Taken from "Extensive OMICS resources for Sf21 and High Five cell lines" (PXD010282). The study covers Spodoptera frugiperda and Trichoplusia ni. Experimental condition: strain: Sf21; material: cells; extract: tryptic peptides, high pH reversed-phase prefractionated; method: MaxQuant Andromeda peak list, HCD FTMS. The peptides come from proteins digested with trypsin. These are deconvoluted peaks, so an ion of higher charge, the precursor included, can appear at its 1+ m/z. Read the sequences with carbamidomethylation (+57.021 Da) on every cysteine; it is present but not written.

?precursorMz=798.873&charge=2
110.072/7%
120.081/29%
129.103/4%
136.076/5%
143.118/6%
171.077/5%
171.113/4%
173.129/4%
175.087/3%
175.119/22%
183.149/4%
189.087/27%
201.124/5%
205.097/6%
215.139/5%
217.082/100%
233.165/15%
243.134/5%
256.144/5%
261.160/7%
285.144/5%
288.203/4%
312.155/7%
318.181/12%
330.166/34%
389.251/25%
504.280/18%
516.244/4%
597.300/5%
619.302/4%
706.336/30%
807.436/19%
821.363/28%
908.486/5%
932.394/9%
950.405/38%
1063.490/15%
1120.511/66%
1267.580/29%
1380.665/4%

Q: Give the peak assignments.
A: 217.082 (b2), 1120.511 (y10), 950.405 (y8), 330.166 (b3), 706.336 (y6), 120.081 (imm(F)), 1267.580 (y11), 821.363 (y7), 189.087 (a2), 389.251 (y3), 175.119 (y1), 504.280 (y4), 1063.490 (y9), 233.165 (internal LF-CO), 318.181 (internal LFG), 932.394 (y8-H2O), 261.160 (internal LF), 312.155 (b3-H2O), 205.097 (internal FG), 143.118 (internal GL-CO), 215.139 (internal TL), 243.134 (internal EL), 171.113 (internal GL), 1380.665 (y12), 516.244 (b5-H2O), 619.302 (y5), 288.203 (y2)

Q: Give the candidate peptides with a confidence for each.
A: SELFGLEDSDDTLR
Assignment confidence: 0.99

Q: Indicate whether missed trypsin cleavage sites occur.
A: None present.

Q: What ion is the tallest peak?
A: m/z 217.082 corresponds to b2, i.e. the first 2 residues (SE), charge 1+.